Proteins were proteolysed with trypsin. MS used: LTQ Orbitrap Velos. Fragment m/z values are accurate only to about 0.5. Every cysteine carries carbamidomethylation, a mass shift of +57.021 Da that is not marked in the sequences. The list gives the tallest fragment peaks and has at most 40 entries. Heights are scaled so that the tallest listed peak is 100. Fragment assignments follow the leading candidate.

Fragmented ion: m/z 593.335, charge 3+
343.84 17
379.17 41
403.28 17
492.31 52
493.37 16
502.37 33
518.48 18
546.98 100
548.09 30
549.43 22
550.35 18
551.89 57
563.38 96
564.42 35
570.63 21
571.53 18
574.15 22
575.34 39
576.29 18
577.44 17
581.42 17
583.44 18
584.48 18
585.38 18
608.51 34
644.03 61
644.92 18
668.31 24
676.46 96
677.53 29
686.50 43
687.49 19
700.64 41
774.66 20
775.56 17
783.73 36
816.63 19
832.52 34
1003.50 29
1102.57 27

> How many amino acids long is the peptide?
The peptide has 16 residues.

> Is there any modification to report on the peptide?
No reportable modification.

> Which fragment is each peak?
y3 +MTK 379.17
y4 +L 492.31
y5 +A 563.38
y6 +L 676.46
y8 +GV 832.52
y10²⁺ +PY 546.98
y14²⁺ 783.73
b6 686.50
b6²⁺ 343.84
b9 +PYG 1003.50
b9²⁺ 502.37
b10 +V 1102.57
b10²⁺ 551.89
b11²⁺ +L 608.51
b12²⁺ +A 644.03
b13²⁺ +L 700.64
b15²⁺ +MT 816.63
y14-H2O²⁺ 774.66
b6-H2O 668.31
y4 M+1 493.37
y5 M+1 564.42
y6 M+1 677.53
b6 M+1 687.49

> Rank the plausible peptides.
LVMQLTPYGVLALMTK
Probability correct: 99%

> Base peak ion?
At m/z 546.98 the ion is y10²⁺, which denotes the last 10 residues (PYGVLALMTK), charge 2+.

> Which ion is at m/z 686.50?
m/z 686.50 is labelled b6, which refers to the first 6 residues (LVMQLT), charge 1+.